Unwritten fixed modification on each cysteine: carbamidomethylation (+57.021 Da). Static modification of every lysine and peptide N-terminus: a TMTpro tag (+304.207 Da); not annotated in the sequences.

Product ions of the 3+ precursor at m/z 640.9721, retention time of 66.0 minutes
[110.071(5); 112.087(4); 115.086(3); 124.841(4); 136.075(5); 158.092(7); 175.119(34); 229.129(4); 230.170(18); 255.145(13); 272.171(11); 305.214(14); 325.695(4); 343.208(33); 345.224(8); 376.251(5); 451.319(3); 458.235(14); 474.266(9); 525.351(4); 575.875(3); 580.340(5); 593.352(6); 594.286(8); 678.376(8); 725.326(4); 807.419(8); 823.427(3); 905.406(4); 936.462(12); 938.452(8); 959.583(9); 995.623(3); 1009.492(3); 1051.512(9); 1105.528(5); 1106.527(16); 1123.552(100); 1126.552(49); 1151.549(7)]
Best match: CEMEGCGTVLAHPR (fairly confident, 90%)
Mods: only the fixed ones | Elemental formula: C72[13C]7H130N22[15N]2O25S3 | Calculated mass: 1919.8977 Da | Precursor error: -1.7 ppm | Explained intensity: 22% | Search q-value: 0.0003 | From protein: E3 ubiquitin-protein ligase ZFP91 (ZFP91, Q96JP5) | Species: Homo sapiens
Identified fragments:
ion	m/z
imm(H)	110.071
imm(R-NH3)	112.087
y1-NH3	158.092
y1	175.119
y2-NH3	255.145
y2	272.171
whole tag	305.214
y5	593.352
b2	594.286
b3	725.326

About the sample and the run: Sample source (organism): Homo sapiens. The enzyme used for digestion was trypsin. How were the spectra acquired? On Orbitrap Exploris 480, using HCD.